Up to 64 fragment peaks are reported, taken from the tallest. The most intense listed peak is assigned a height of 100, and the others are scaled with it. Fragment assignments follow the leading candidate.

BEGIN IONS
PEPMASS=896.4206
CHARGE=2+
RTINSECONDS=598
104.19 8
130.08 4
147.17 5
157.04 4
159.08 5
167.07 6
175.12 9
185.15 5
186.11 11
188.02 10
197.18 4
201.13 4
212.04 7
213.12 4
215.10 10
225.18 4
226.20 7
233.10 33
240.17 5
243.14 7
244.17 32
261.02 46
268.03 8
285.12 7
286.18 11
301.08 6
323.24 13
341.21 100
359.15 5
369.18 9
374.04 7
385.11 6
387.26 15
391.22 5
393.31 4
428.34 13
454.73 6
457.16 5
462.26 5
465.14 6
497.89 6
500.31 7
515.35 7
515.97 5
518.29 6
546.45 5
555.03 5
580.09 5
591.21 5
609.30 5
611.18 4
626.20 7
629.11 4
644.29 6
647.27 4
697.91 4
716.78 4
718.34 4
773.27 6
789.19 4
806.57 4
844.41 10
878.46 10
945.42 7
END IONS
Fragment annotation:
ion	m/z
y1 +K	147.17
y2 +P	244.17
y3 +P	341.21
y4 +S	428.34
y5 +S	515.35
y6 +E	644.29
y7 +E	773.27
y8 +A	844.41
y9 +T	945.42
b2 +ME	261.02
b6	647.27
y1-NH3	130.08
y2-H2O	226.20
y3-H2O	323.24
b2-H2O	243.14
a2	233.10
a5	518.29
Likeliest peptide: MEIGDTLSTAEESSPPK, 99%
Backbone bonds with an ion: 11 of 16

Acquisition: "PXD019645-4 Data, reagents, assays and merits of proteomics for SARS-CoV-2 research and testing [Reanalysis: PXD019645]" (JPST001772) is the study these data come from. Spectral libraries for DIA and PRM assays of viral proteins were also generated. Digest: trypsin. These spectra were measured on Orbitrap Fusion Lumos. Fragment m/z values are accurate only to about 0.5.